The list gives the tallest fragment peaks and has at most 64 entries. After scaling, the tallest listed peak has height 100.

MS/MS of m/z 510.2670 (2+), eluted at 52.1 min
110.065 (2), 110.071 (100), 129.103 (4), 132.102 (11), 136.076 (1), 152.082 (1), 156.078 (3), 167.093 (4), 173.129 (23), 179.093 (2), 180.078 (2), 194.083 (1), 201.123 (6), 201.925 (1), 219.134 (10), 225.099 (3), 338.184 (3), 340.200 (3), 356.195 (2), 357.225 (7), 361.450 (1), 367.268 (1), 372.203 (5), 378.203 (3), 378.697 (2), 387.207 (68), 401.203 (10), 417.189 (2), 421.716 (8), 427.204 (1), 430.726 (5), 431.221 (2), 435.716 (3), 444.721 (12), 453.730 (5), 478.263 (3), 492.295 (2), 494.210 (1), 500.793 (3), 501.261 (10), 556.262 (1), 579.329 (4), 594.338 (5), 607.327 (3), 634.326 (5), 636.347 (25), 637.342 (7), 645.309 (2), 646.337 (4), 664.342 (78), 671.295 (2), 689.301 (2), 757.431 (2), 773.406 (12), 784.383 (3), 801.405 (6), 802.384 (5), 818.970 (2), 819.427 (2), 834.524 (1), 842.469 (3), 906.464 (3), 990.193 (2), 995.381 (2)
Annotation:
Imm-H: 110.071
y1: 132.102
Imm-Y: 136.076
a2: 173.129
b2: 201.123
y2: 219.134
int(HS): 225.099
y3-H2O: 338.184
b3-NH3: 340.200
y3: 356.195
b3: 357.225
b7 2+: 401.203
b8-H2O 2+: 435.716
b8 2+: 444.721
precursor-H2O 2+: 501.261
a6: 636.347
b6-H2O: 646.337
b6: 664.342
a7: 773.406
b7: 801.405
y7-NH3: 802.384
Top candidate: SIRYSGHSL
Estimated probability: 99%
Mods: none
Formula: C44H70N14O14
Theoretical neutral mass: 1018.5196 Da
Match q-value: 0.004
Protein match: Platelet glycoprotein Ib alpha chain (GP1BA, P07359)
Residues the ladder does not order: S1-I2, Y4-G6

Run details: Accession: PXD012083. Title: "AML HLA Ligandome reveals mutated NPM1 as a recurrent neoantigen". The specimen is from Homo sapiens. Recorded for this sample: material: peripheral blood mononuclear cells; clinical group: acute myeloid leukemia; extract: HLA-bound peptides (immunoprecipitation). Enzyme: none (no digestion step). Fragmentation was carried out by HCD.